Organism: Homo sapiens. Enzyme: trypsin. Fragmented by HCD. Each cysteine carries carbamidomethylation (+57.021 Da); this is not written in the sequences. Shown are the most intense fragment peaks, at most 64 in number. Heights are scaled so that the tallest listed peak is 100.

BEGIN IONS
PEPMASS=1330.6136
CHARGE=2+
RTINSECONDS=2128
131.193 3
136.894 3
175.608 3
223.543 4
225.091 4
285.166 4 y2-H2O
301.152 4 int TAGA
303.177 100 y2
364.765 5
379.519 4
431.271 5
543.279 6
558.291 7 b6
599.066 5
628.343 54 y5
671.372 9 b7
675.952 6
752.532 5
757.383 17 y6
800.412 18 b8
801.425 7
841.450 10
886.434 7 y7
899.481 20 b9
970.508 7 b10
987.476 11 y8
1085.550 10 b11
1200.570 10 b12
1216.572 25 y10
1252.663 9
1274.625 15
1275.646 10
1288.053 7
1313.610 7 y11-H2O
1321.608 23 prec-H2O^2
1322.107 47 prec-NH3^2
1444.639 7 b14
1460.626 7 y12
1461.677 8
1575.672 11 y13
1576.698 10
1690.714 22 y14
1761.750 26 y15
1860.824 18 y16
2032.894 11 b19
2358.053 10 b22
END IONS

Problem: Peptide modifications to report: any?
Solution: The answer is no.

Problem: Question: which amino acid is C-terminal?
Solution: Arginine (R).

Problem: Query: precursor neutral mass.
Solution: By the relation M = (m/z − 1.00728) × 2, M is 2659.213 Da.

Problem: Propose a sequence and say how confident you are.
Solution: KETAGALEVADDEDTQTEEPLDQR
Reliability: 99%

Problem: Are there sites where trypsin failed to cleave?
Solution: Cleavage did not occur after K1; the total is 1.

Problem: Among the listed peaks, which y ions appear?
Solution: y2, y5, y6, y7, y8, y10, y12, y13, y14, y15 and y16.

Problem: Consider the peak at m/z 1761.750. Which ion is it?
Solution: m/z 1761.750 = y15; the last 15 residues (ADDEDTQTEEPLDQR), charge 1+.

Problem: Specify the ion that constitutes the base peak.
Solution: m/z 303.177 is y2: the last 2 residues (QR), charge 1+.